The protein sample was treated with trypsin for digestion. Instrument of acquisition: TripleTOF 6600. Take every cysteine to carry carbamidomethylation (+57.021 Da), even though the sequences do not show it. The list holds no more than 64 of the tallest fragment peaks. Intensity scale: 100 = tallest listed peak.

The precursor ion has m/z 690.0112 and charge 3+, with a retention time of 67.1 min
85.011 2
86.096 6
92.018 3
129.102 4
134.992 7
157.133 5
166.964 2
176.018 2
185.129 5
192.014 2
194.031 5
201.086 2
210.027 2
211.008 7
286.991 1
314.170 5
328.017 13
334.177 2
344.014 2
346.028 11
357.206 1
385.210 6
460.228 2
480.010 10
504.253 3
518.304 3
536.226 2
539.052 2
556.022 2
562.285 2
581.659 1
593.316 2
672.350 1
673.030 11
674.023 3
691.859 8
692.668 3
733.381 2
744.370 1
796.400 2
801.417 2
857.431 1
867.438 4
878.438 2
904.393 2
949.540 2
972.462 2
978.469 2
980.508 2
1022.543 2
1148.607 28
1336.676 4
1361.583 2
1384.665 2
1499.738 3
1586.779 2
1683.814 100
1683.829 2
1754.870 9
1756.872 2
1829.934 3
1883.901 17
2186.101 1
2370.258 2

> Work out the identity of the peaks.
immonium L/I	86.096
a2	157.133
b2	185.129
internal AE	201.086
b3	314.170
b4	385.210
y4	518.304
y6	796.400
y7	867.438
y8	980.508
y10	1148.607
y12	1336.676
y13	1499.738
y14	1586.779
y15	1683.814
y16	1754.870
y17	1883.901

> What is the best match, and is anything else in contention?
LAEAPSYGMPALAYDKQSR
Reliability: 99%

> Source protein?
Chromosome partitioning protein (QS95_01500, A0AAE2AC70), residues 219 to 237 (not unique: other genes encoding it, 7).